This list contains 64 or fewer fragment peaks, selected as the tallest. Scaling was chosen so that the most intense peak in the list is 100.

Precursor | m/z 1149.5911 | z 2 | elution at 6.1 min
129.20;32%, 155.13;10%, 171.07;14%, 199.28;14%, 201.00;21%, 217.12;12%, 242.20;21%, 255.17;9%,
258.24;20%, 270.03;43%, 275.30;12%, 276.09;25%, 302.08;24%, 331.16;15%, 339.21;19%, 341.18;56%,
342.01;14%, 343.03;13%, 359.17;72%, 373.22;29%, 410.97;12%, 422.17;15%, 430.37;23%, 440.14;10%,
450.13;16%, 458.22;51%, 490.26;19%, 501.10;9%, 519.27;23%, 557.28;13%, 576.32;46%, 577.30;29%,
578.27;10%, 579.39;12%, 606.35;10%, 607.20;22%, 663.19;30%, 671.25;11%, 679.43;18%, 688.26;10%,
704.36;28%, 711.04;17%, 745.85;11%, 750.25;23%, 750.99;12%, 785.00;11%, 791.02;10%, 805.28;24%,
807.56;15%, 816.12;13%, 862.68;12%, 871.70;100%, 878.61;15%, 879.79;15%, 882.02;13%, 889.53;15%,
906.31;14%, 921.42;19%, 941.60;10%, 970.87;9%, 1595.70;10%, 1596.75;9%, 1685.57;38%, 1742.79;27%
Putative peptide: VTSAVVGPSHEVQEQSSGPFKK, probability 0.99
Modifications: none | Elemental formula: C100H160N28O34 | Calculated mass: 2297.1652 Da | Bond coverage: 11 of 21 | Precursor neutral mass: 2297.168 Da | Stretches of unproven order: V1-T2, S3-A4, G7-S9, H10-E14, F20-K22
Matched peaks: {"422.17": "y3", "519.27": "y4", "576.32": "y5", "663.19": "y6", "750.25": "y7", "750.99": "y13++", "871.70": "y16++", "921.42": "y17++", "201.00": "b2", "359.17": "b4", "458.22": "b5", "557.28": "b6", "711.04": "b14++", "270.03": "b3-H2O", "341.18": "b4-H2O", "440.14": "b5-H2O", "331.16": "a4"}

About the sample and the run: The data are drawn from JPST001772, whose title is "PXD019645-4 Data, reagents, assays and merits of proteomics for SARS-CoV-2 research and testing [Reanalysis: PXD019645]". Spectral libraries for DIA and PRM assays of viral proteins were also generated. Digest: trypsin. Note that the instrument was Orbitrap Fusion Lumos. Fragment m/z values are accurate only to about 0.5.